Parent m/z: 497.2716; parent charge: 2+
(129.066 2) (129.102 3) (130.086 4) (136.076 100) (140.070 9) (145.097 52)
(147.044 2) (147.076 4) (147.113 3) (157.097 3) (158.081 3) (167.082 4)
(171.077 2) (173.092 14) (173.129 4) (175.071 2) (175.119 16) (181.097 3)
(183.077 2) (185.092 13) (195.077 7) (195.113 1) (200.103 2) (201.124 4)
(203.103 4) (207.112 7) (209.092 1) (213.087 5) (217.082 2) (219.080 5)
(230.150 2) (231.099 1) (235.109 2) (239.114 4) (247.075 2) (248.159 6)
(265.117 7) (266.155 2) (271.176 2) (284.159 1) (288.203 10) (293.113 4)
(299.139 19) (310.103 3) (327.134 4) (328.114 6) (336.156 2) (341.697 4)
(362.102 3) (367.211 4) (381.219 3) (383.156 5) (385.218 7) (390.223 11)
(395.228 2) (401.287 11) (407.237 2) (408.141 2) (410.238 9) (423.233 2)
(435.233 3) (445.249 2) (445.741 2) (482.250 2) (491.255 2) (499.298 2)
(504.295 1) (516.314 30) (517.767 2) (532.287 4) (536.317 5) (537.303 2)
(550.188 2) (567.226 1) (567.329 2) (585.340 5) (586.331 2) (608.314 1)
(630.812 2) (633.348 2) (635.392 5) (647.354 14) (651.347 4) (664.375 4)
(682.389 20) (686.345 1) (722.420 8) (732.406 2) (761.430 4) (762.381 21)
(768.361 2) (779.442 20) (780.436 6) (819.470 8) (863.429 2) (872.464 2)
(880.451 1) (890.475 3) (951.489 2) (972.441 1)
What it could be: {"SSPSVLFTR": "90%"}
Modified residues: none; Chemical formula: C44H72N12O14; Monoisotopic mass: 992.5291 Da; Precursor error: -0.5 ppm; Explained intensity: 9%; Cleavages seen: 6 of 8; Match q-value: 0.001; Organism: Dicentrarchus labrax; Measured neutral mass: 992.529 Da
Peak labels: {"a2": 147.076, "b2": 175.071, "y1": 175.119, "y7++": 410.238, "y3": 423.233, "y4": 536.317, "y5": 635.392, "y6": 722.420, "y7": 819.470}
Further peaks fit a co-eluting peptide: ETDMDIIR/2 at m/z 496.74, with b2 231.099, y2 288.203, y3 401.287, y4 516.314, y5 647.354, y6 762.381, y7 863.429

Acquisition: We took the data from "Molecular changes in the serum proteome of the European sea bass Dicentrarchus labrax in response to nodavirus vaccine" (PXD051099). The sample comes from Dicentrarchus labrax. Proteins were proteolysed with trypsin. For these measurements the instrument was Orbitrap Exploris 480.